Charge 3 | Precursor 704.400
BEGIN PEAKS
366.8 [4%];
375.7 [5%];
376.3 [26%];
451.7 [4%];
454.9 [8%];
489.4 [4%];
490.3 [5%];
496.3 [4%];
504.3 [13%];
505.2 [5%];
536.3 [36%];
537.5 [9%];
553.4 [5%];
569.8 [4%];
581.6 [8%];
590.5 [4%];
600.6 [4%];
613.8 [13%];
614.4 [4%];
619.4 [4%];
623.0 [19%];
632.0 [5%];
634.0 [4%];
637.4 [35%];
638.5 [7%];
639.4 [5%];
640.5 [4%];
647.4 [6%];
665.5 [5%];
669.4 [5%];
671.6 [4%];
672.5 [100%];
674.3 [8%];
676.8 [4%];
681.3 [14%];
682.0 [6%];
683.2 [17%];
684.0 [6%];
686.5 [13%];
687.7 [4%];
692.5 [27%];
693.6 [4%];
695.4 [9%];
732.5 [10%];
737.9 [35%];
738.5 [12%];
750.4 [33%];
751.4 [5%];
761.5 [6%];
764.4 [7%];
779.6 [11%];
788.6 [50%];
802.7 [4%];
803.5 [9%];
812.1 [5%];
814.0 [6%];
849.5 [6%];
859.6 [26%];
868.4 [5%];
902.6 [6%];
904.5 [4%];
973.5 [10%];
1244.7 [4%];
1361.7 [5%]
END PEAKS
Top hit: [TMT6plex]-PLISYVGDSTVLTC[Carbamidomethyl]K[TMT6plex]
Match confidence: firm, 99%
Alternative assignments: none
Modified residues: a TMT 6/10/11-plex tag on the N-terminus, carbamidomethylation on C14 and a TMT 6/10/11-plex tag on K15; Molecular formula: C89[13C]8H161N19[15N]2O28S; Bond coverage: 9 of 14; Source protein: Embigin (EMB, Q6PCB8); Residues: 167-181; Protein's organism: Homo sapiens; Observed mass: 2110.178 Da; Order taken from the database: P1-I3, S4-Y5, G7-S9
Matched peaks: [(376.3, "y1"), (536.3, "y2"), (637.4, "y3"), (750.4, "y4"), (849.5, "y5"), (553.4, "b3"), (803.5, "b5"), (902.6, "b6"), (581.6, "b9^2"), (632.0, "b10^2"), (1361.7, "b11"), (681.3, "b11^2"), (737.9, "b12^2"), (788.6, "b13^2"), (619.4, "y3-H2O"), (732.5, "y4-H2O"), (1244.7, "b10-H2O"), (623.0, "b10-H2O^2"), (672.5, "b11-H2O^2"), (779.6, "b13-H2O^2"), (859.6, "b14-H2O^2"), (537.5, "y2 iso1"), (638.5, "y3 iso1"), (751.4, "y4 iso1")]

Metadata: Source organism: Homo sapiens. Enzyme: trypsin. Fragmentation was carried out by CID, with Orbitrap Fusion Lumos as the instrument. Low-resolution MS/MS; allow 0.5 m/z on fragment masses.